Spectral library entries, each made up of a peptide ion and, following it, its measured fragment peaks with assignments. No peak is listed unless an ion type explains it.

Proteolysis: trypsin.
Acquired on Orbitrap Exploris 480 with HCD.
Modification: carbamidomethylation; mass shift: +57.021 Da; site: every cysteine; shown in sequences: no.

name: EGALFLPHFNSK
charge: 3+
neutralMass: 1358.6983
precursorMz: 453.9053
#1 101.071:0.069 "GA-CO internal"
#2 102.055:0.154 "a1+"
#3 110.071:0.124 "H immonium"
#4 120.081:0.604 "F immonium"
#5 129.066:0.039 "GA internal"
#6 129.102:0.239 "y1-H2O+"
#7 130.086:0.036 "y1-NH3+"
#8 147.112:0.057 "y1+"
#9 157.133:0.154 "AL-CO internal"
#10 159.076:0.030 "a2+"
#11 169.060:0.132 "b2-H2O+"
#12 183.149:0.269 "LP-CO internal"
#13 185.128:0.078 "AL internal"
#14 187.071:0.071 "b2+"
#15 211.143:0.114 "LP internal"
#16 233.164:0.529 "LF-CO internal"
#17 234.122:0.080 "FN-CO internal"
#18 235.119:0.107 "PH internal"
#19 240.097:0.027 "b3-H2O+"
#20 242.149:0.052 "GAL internal"
#21 258.109:0.035 "b3+"
#22 261.159:0.279 "LF internal"
#23 262.119:0.038 "FN internal"
#24 316.660:0.287 "y5++"
#25 332.195:0.045 "ALF internal"
#26 348.190:0.048 "y3+"
#27 353.180:0.068 "b4-H2O+"
#28 356.182:0.063 "y6-H2O++"
#29 358.209:0.032 "FLP internal"
#30 365.187:1.000 "y6++"
#31 368.205:0.032 "y9+++"
#32 412.725:0.024 "y7-H2O++"
#33 421.730:0.221 "y7++"
#34 495.260:0.364 "y4+"
#35 551.802:0.057 "y9++"
#36 583.262:0.026 "PHFNS internal"
#37 632.314:0.190 "y5+"
#38 711.358:0.062 "y6-H2O+"
#39 729.366:0.875 "y6+"
#40 842.448:0.064 "y7+"
#41 989.518:0.061 "y8+"
Match confidence: confident, 99%

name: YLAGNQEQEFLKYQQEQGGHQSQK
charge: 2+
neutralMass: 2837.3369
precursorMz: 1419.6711
#1 277.154:0.014 "b2+"
#2 362.203:0.047 "y3+"
#3 472.252:0.015 "y4-H2O+"
#4 473.238:0.023 "y4-NH3+"
#5 490.261:0.112 "y4+"
#6 519.259:0.014 "b5+"
#7 627.321:0.063 "y5+"
#8 630.285:0.018 "b6-NH3+"
#9 647.309:0.028 "b6+"
#10 684.339:0.057 "y6+"
#11 741.363:0.133 "y7+"
#12 759.321:0.028 "b7-NH3+"
#13 776.357:0.054 "b7+"
#14 851.410:0.020 "y8-H2O+"
#15 852.386:0.046 "y8-NH3+"
#16 869.420:0.095 "y8+"
#17 904.405:0.037 "b8+"
#18 980.450:0.017 "y9-H2O+"
#19 998.464:0.094 "y9+"
#20 1016.437:0.030 "b9-NH3+"
#21 1033.456:0.065 "b9+"
#22 1096.515:0.029 "y18++"
#23 1109.499:0.046 "y10-NH3+"
#24 1126.525:0.086 "y10+"
#25 1152.046:0.026 "y19-NH3++"
#26 1160.555:0.051 "y19++"
#27 1163.498:0.036 "b10-NH3+"
#28 1175.053:0.033 "b20++"
#29 1180.528:0.071 "b10+"
#30 1209.069:0.021 "y20-NH3++"
#31 1217.583:0.038 "y20++"
#32 1230.569:0.021 "b21-NH3++"
#33 1236.592:0.019 "y11-H2O+"
#34 1237.568:0.082 "y11-NH3+"
#35 1239.079:0.124 "b21++"
#36 1246.085:0.141 "y21++"
#37 1254.577:0.119 "y11+"
#38 1272.608:0.020 "y22-H2O++"
#39 1273.102:0.042 "y22-NH3++"
#40 1273.568:0.044 "b22-H2O++"
#41 1276.594:0.028 "b11-NH3+"
#42 1281.604:0.211 "y22++"
#43 1293.611:0.086 "b11+"
#44 1329.618:0.015 "y23-NH3++"
#45 1337.632:0.032 "b23-H2O++"
#46 1338.127:0.083 "y23++"
#47 1346.629:0.128 "b23++"
#48 1399.623:0.021 "y12-H2O+"
#49 1400.637:0.022 "y12-NH3+"
#50 1410.680:0.375 "parent-H2O++"
#51 1411.171:1.000 "parent-NH3++"
#52 1417.660:0.268 "y12+"
#53 1545.734:0.157 "y13+"
#54 1566.767:0.018 "b13-H2O+"
#55 1567.749:0.017 "b13-NH3+"
#56 1584.783:0.079 "b13+"
#57 1658.828:0.075 "y14+"
#58 1712.824:0.053 "b14+"
#59 1805.885:0.075 "y15+"
#60 1840.915:0.032 "b15+"
#61 1934.946:0.033 "y16+"
#62 1969.911:0.040 "b16+"
#63 2045.957:0.016 "y17-NH3+"
#64 2062.969:0.025 "y17+"
#65 2098.009:0.032 "b17+"
#66 2191.993:0.015 "y18+"
#67 2349.132:0.014 "b20+"
Match confidence: confident, 99%

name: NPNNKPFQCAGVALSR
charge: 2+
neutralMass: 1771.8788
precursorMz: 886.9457
#1 101.071:0.056 "Q immonium"
#2 120.080:0.261 "F immonium"
#3 133.043:0.127 "C(cam) immonium"
#4 175.118:0.219 "y1+"
#5 184.107:0.058 "a2+"
#6 212.102:0.135 "b2+"
#7 262.150:0.051 "y2+"
#8 309.116:0.050 "b3-NH3+"
#9 326.144:0.074 "b3+"
#10 423.160:0.065 "b4-NH3+"
#11 440.187:0.113 "b4+"
#12 446.270:0.072 "y4+"
#13 454.240:0.087 "PNNK internal"
#14 551.256:0.115 "b5-NH3+"
#15 568.284:0.133 "b5+"
#16 602.362:0.050 "y6+"
#17 667.355:0.070 "y12++"
#18 673.399:0.044 "y7+"
#19 724.375:0.103 "y13++"
#20 781.397:0.145 "y14++"
#21 821.411:0.066 "y15-NH3++"
#22 829.923:0.301 "y15++"
#23 833.430:0.087 "y8+"
#24 877.948:0.156 "parent-H2O++"
#25 878.433:0.571 "parent-NH3++"
#26 961.486:0.057 "y9+"
#27 1108.554:0.045 "y10+"
#28 1205.607:1.000 "y11+"
#29 1228.536:0.080 "b11+"
#30 1333.698:0.078 "y12+"
#31 1447.747:0.063 "y13+"
Match confidence: confident, 99%